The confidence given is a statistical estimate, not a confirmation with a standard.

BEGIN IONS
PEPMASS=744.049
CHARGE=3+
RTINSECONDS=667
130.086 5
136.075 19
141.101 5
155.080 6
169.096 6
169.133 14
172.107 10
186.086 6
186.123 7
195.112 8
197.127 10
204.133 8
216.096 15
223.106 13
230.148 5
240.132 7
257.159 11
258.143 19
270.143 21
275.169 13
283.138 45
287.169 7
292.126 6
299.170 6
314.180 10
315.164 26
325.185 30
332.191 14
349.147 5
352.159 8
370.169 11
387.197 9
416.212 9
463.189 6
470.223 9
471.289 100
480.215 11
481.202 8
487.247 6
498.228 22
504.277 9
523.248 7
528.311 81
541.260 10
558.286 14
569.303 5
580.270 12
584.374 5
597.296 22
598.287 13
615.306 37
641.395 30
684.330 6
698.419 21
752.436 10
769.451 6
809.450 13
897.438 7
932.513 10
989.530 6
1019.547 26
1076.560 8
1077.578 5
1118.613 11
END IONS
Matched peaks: 275.169 y2 | 471.289 y4 | 584.374 y5 | 641.395 y6 | 769.451 y7 | 932.513 y8 | 1019.547 y9 | 1118.613 y10 | 287.169 b2 | 416.212 b3 | 487.247 b4 | 615.306 b5 | 897.438 b8 | 130.086 y1-NH3 | 257.159 y2-H2O | 258.143 y2-NH3 | 270.143 b2-NH3 | 470.223 b4-NH3 | 597.296 b5-H2O | 155.080 internal-PG | 169.133 internal-PV-CO | 186.086 internal-GQ | 197.127 internal-PV | 216.096 internal-QS | 283.138 internal-QPG | 292.126 internal-YQ | 299.170 internal-QGL | 315.164 internal-SQV | 325.185 internal-PVQ | 349.147 internal-YQG | 370.169 internal-PGQS | 498.228 internal-PGQSQ | 136.075 imm Y
Rank 1: [Carbamidomethyl]-TKEAQPGQSQVSYQGLPVQK
Estimated probability: 0.65
Other possibilities: TK[Carbamidomethyl]EAQPGQSQVSYQGLPVQK - 0.05
Positional isomers that this scan does not fully resolve.
Neutral mass: 2229.125 Da

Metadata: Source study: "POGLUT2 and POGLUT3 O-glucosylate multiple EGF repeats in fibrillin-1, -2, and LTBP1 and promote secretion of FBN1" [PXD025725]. Species sampled: Homo sapiens. Sample details: strain: HEK293T; material: recombinant protein purified from conditioned medium; genotype: wild type; protein: LTBP1. Cleaved with trypsin. Instrument: Q Exactive (fragmentation by HCD).